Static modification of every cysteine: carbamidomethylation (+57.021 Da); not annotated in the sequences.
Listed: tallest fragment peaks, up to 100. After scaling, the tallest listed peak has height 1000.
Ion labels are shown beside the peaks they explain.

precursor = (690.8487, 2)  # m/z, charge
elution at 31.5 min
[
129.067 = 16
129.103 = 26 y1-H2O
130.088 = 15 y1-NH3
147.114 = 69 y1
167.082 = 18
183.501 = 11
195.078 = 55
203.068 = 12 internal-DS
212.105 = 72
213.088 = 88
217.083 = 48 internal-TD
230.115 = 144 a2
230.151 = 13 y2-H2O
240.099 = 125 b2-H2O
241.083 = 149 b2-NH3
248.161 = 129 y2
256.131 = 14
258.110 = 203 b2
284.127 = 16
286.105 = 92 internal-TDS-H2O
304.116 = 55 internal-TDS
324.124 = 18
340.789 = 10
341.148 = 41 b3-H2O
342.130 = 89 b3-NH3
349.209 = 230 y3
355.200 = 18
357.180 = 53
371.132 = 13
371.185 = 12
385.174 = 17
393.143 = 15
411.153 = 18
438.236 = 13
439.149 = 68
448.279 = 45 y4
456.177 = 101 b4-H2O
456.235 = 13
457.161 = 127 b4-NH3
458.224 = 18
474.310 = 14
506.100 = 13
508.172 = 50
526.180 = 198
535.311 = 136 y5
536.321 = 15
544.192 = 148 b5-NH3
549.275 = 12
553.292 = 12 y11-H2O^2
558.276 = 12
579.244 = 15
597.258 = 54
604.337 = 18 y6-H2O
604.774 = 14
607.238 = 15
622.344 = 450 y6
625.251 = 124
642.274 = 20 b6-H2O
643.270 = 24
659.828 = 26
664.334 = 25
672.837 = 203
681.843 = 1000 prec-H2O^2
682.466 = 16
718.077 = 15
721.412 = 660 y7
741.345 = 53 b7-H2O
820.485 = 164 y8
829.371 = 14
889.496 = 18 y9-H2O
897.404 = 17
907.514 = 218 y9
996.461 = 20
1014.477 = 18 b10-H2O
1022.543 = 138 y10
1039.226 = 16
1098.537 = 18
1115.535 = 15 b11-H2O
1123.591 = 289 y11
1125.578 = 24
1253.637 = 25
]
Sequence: QETDSVVSSVTTK (99%)
Monoisotopic mass: 1379.6780 Da; Precursor mass error: +3.5 ppm; Explained intensity: 76%; Protein match: P2X purinoceptor 4 (P2RX4, Q99571)

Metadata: The sample originates from Homo sapiens. Fragmentation = HCD.